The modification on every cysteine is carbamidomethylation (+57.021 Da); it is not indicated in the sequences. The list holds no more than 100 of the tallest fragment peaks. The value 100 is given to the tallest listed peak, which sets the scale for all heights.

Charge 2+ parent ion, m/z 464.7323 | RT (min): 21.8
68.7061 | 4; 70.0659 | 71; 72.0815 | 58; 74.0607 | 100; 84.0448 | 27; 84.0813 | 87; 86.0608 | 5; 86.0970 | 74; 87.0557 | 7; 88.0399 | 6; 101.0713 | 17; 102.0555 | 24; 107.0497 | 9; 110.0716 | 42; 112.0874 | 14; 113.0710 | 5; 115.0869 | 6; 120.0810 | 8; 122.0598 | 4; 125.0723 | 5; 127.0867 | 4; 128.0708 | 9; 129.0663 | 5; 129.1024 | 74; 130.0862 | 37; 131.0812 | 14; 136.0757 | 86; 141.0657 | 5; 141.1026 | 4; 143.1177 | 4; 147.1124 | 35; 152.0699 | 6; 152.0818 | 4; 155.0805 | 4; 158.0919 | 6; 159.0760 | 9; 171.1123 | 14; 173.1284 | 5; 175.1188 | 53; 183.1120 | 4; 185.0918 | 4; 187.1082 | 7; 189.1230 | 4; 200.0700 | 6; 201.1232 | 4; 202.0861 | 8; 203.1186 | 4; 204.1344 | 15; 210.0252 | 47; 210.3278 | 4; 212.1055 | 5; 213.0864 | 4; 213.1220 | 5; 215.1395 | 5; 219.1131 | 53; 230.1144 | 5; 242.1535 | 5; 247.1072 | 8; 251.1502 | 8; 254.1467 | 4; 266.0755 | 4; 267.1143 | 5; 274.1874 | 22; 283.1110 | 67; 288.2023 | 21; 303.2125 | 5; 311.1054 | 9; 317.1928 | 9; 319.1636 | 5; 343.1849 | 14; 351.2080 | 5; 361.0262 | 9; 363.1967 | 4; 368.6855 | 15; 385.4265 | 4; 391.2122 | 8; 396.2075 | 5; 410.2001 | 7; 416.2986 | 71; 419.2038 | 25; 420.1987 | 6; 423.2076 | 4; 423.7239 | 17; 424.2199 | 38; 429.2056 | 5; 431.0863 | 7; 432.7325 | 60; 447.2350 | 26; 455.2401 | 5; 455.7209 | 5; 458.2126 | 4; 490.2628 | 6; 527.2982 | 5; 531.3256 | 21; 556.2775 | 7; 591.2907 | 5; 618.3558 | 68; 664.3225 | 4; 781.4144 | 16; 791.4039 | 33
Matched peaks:
- immonium K-NH3, 84.0813
- immonium L/I, 86.0970
- immonium D, 88.0399
- immonium R-NH3, 112.0874
- y1-H2O, 129.1024
- y1-NH3, 130.0862
- immonium Y, 136.0757
- y1, 147.1124
- b2-CH4SO, 247.1072
- a2, 283.1110
- y2, 303.2125
- b2, 311.1054
- y6++, 391.2122
- y3, 416.2986
- p-CH4SO++, 432.7325
- p-H2O++, 455.7209
- y4, 531.3256
- y5, 618.3558
- y6, 781.4144
ID: M[Oxidation]YSDLRK
How sure: secure, 99%
Mods: oxidation on M1; Molecular formula: C39H65N11O13S; Precursor mass error: +1.8 ppm; Explained intensity: 41%; Bonds covered: 6 of 6; Protein match: DNA replication licensing factor MCM2 (MCM2, P49736); Organism: Homo sapiens; Measured neutral mass: 927.450 Da; Order not fixed by the main ion series: none

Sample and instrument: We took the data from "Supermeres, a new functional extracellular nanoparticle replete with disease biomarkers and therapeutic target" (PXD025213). This sample is of Homo sapiens origin. Enzyme used for proteolysis: trypsin. Spectra from Q Exactive Plus, fragmentation method HCD.